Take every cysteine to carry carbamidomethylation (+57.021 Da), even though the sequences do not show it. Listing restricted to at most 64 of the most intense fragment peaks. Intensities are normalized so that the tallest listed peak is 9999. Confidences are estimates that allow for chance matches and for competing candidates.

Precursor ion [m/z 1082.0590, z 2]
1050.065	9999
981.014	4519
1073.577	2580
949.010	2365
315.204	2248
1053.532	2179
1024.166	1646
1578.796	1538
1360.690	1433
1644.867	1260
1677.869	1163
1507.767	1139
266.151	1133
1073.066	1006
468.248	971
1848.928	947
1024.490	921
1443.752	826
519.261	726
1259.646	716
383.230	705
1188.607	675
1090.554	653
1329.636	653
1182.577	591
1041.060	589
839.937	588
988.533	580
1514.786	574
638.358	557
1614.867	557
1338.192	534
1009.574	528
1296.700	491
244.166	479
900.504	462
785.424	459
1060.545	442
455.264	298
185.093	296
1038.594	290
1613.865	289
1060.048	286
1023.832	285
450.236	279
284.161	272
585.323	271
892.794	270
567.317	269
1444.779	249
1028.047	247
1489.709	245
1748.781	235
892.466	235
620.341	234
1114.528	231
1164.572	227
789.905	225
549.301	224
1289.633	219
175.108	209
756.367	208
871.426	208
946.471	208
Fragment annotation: a2 (175.108), b2-H2O (185.093), int PSV-H2O (266.151), int PSV (284.161), y3 (315.204), int PSVV (383.230), y5-CH4SO (455.264), b5-H2O (468.248), y5 (519.261), b6-H2O (567.317), b6 (585.323), b7-H2O (638.358), b8-H2O (785.424), y15 2+ (789.905), y19-CH4SO 2+ (949.010), y19 2+ (981.014), prec-CH4SO 2+ (1050.065), prec-H2O 2+ (1073.066), y10 (1073.577), b11 (1090.554), y11 (1188.607), y12 (1259.646), y13-CH4SO (1296.700), y13 (1360.690), y14 (1507.767), y15 (1578.796), y16-CH4SO (1613.865), y16-CH4SO isotope (1614.867), b16 (1644.867), y16 (1677.869), b18 (1848.928)
Best match: TTPSVVAFTADGERLVGM(ox)PAK
Reliability: high
Chemical formula: C94H155N25O31S; Calculated mass: 2162.1042 Da; Intensity explained: 71%; Bond coverage: 10 of 20; Taxon: Mus musculus; Observed mass: 2162.103 Da

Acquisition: In terms of species, the sample is from Mus musculus. Recorded for this sample: material: primary hepatocytes; genotype: liver-specific Cluh knockout. Digestion of the proteins employed trypsin. The fragmentation method was HCD, and the measurements were made on Q Exactive.